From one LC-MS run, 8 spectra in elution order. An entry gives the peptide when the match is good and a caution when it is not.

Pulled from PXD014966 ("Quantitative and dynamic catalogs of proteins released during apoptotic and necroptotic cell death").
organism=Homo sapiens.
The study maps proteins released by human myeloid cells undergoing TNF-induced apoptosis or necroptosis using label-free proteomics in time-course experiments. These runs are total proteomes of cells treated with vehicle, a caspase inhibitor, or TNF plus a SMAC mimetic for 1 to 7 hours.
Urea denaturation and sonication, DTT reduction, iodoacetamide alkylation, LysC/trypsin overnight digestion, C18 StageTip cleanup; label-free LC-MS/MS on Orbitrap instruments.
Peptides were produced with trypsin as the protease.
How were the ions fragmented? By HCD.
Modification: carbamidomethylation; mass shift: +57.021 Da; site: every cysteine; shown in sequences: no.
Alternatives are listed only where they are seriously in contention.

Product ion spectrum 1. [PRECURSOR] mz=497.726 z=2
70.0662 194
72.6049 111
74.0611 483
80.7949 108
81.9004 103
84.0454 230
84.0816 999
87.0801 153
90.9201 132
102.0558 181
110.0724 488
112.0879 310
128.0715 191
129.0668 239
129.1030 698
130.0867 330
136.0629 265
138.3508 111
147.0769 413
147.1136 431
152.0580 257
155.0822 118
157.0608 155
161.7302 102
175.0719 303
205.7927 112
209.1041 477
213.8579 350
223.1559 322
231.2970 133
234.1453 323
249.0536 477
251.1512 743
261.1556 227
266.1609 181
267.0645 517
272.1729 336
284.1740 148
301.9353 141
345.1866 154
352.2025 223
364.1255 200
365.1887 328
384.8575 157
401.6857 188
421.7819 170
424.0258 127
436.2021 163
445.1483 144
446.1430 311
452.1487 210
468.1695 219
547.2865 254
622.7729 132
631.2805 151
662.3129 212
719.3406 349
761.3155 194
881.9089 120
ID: SSTGDGTQNK, confident
Chemical formula: C37H63N13O19 | Matched intensity: 34% | Protein match: mRNA cap guanine-N(7) methyltransferase (RNMT, O43148) | Measured neutral mass: 993.437 Da
Assignments:
84.08: K-NH3 immonium
129.10: y1-H2O
74.06: T immonium
147.11: y1
147.08: a2
719.34: y7
130.09: y1-NH3
175.07: b2
547.29: y5
84.05: Q-NH3 immonium
261.16: y2
662.31: y6
401.69: y8-H2O++
157.06: b2-H2O

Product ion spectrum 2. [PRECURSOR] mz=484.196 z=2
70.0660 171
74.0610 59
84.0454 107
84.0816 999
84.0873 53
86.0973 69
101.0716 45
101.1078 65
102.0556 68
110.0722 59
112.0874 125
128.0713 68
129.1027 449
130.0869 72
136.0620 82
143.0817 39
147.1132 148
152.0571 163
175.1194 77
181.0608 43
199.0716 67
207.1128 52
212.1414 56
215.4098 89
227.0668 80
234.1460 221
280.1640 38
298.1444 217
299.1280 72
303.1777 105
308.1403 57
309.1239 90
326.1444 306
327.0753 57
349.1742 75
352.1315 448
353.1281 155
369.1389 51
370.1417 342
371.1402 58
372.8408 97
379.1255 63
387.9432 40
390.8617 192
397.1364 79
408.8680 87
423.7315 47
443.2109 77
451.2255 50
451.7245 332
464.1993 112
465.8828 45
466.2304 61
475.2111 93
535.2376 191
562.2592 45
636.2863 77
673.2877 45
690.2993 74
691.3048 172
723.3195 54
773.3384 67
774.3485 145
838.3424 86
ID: EDSTADDSK, fairly confident
Chemical formula: C36H58N10O21 | Matched intensity: 36% | Protein match: Proliferation marker protein Ki-67 (MKI67, P46013) | Measured neutral mass: 966.377 Da
Assignments:
84.08: K-NH3 immonium
129.10: y1-H2O
234.15: y2
535.24: y5
147.11: y1
464.20: y4
84.05: E-H2O immonium
838.34: y8
227.07: b2-H2O
636.29: y6
349.17: y3
130.09: y1-NH3
102.06: a1
101.11: K immonium
74.06: T immonium
723.32: y7

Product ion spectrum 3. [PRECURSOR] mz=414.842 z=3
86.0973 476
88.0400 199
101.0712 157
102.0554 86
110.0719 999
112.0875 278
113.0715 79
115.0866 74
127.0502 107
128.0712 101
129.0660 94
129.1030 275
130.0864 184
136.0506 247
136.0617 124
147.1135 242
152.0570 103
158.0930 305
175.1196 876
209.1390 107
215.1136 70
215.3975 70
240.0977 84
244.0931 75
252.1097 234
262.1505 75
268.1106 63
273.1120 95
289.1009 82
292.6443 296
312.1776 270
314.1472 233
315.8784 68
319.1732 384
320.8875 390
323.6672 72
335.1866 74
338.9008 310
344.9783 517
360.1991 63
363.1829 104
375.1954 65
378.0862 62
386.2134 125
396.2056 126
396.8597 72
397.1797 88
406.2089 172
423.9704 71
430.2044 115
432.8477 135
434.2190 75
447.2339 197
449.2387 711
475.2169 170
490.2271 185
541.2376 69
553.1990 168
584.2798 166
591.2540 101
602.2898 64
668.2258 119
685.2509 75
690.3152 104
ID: HNEGDDQQGSR, confident
Chemical formula: C46H71N19O22 | Matched intensity: 38% | Protein match: F-box only protein 4 (FBXO4, Q9UKT5) | Measured neutral mass: 1241.504 Da
Assignments:
110.07: H immonium
175.12: y1
319.17: y3
158.09: y1-NH3
112.09: R-NH3 immonium
252.11: b2
314.15: int QQG
88.04: D immonium
447.23: y4
553.20: b5
101.07: Q immonium
668.23: b6
430.20: y4-NH3
690.32: y6
102.06: E immonium
262.15: y2
215.11: y4-H2O++

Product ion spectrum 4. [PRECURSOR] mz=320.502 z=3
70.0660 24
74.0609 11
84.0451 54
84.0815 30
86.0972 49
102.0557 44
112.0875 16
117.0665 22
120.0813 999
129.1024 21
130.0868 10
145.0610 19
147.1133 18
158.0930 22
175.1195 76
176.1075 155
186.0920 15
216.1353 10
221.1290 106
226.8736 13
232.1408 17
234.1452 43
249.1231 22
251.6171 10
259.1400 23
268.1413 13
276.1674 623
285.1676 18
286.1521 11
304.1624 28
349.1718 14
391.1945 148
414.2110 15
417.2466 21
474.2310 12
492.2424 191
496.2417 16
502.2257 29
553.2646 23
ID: RQEEIER, tentative / RQEELER, doubtful
Measured neutral mass: 958.484 Da
Assignments (first sequence):
175.12: y1
84.05: E-H2O immonium
86.10: L/I immonium
102.06: E immonium
304.16: y2
158.09: y1-NH3
417.25: y3
285.17: b2
112.09: R-NH3 immonium
414.21: b3
268.14: b2-NH3
286.15: y2-H2O

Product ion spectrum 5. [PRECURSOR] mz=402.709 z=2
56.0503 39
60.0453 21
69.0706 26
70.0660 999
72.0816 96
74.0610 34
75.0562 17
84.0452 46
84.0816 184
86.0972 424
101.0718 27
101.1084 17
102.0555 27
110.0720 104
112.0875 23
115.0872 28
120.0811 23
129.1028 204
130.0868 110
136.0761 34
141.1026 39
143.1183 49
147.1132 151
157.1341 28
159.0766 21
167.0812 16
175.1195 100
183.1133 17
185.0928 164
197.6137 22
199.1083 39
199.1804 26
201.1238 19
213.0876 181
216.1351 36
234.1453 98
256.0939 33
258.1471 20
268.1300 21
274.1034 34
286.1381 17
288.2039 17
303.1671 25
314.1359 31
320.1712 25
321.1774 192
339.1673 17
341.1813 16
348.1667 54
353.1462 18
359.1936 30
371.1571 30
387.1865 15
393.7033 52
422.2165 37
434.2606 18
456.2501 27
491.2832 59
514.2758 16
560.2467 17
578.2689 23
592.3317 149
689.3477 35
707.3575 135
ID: TTKDDPK, doubtful / PSEKESK, doubtful
Measured neutral mass: 803.403 Da
Assignments (first sequence):
70.07: P immonium
129.10: y1-H2O
84.08: K-NH3 immonium
185.09: b2-H2O
147.11: y1
130.09: y1-NH3
393.70: precursor-H2O++
74.06: a1
359.19: y3
101.11: K immonium
341.18: y3-H2O

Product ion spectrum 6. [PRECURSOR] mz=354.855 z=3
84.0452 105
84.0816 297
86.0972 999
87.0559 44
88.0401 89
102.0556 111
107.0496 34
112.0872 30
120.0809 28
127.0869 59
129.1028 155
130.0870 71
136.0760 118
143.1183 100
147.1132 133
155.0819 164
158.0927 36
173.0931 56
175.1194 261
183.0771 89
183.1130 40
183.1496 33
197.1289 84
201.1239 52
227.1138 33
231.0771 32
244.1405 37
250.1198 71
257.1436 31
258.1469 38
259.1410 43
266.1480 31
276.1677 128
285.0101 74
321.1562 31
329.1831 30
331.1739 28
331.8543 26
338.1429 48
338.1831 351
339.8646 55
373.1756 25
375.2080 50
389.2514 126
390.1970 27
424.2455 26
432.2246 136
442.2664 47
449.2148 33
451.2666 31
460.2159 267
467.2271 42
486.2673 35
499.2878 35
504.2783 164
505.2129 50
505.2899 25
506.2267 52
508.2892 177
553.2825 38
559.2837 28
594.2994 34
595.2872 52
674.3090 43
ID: SRSEVDLTR, confident
Chemical formula: C42H75N15O17 | Matched intensity: 44% | Protein match: GMP reductase 2 (GMPR2, Q9P2T1) | Measured neutral mass: 1061.543 Da
Assignments:
86.10: L/I immonium
460.22: b4
175.12: y1
504.28: y4
276.17: y2
389.25: y3
102.06: E immonium
84.05: E-H2O immonium
88.04: D immonium
259.14: y2-NH3
674.31: b6
244.14: b2
158.09: y1-NH3
486.27: y4-H2O
227.11: b2-NH3
112.09: R-NH3 immonium
331.17: b3
559.28: b5

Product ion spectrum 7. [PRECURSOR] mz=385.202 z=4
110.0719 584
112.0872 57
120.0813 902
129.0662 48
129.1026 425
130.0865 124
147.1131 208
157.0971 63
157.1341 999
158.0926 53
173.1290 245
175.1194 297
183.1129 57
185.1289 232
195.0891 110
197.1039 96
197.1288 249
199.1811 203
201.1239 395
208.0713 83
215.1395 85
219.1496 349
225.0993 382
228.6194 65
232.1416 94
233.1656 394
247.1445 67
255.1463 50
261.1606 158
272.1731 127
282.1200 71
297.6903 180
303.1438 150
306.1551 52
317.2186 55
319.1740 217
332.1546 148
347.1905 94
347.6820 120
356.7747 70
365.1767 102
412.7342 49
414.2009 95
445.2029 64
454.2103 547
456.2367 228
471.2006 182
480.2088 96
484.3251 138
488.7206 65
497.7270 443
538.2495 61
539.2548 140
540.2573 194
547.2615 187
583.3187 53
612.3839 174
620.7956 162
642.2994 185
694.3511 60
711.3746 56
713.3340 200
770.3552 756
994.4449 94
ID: ALIFVSHGAGEHSGR, confident
Chemical formula: C67H104N22O20 | Matched intensity: 68% | Protein match: Monoglyceride lipase (MGLL, Q99685) | Measured neutral mass: 1536.779 Da
Assignments:
157.13: a2
120.08: F immonium
770.36: y8
110.07: H immonium
454.21: y9++
497.73: y10++
233.17: int IF-CO
225.10: int SH
219.15: int FV-CO
175.12: y1
185.13: b2
456.24: y4
319.17: y3
713.33: y7
547.26: y11++
642.30: y6
620.80: y12++
261.16: int IF
303.14: y9+++
332.15: y10+++
195.09: int HG
365.18: y11+++
197.10: int SH-CO
414.20: y12+++
232.14: y2
994.44: y10
282.12: int SHG
247.14: int FV
228.62: y4++
488.72: y10-H2O++
445.20: y9-H2O++
538.25: y11-H2O++
112.09: R-NH3 immonium
158.09: y1-NH3
129.07: int GA

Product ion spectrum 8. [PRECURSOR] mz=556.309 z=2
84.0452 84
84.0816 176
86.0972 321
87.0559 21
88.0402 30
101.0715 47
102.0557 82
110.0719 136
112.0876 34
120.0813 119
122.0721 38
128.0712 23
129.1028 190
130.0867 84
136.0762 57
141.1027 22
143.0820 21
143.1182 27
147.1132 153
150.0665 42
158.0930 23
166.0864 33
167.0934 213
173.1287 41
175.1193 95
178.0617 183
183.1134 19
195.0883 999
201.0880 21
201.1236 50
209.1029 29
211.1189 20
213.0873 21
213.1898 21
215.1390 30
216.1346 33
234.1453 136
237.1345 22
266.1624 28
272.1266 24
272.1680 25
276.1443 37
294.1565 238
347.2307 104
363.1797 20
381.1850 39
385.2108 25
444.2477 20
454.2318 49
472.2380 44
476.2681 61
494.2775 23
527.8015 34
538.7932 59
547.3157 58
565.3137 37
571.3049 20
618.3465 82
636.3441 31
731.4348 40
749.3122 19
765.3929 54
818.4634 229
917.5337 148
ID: GHVSLAAELSK, confident
Chemical formula: C48H82N14O16 | Matched intensity: 78% | Protein match: E3 SUMO-protein ligase RanBP2 (RANBP2, P49792) | Measured neutral mass: 1110.603 Da
Assignments:
195.09: b2
86.10: L/I immonium
294.16: b3
818.46: y8
167.09: a2
129.10: y1-H2O
84.08: K-NH3 immonium
147.11: y1
917.53: y9
234.15: y2
110.07: H immonium
347.23: y3
130.09: y1-NH3
84.05: E-H2O immonium
618.35: y6
102.06: E immonium
476.27: y4
547.32: y5
765.39: b8
201.12: int SL
173.13: int SL-CO
731.43: y7
381.19: b4
276.14: b3-H2O
565.31: b6
527.80: y10++
216.13: y2-H2O
636.34: b7
266.16: a3
385.21: int LAAE
272.13: int AAE
494.28: b5
237.13: int HV
201.09: int AE
143.08: int AA
363.18: b4-H2O
183.11: int SL-H2O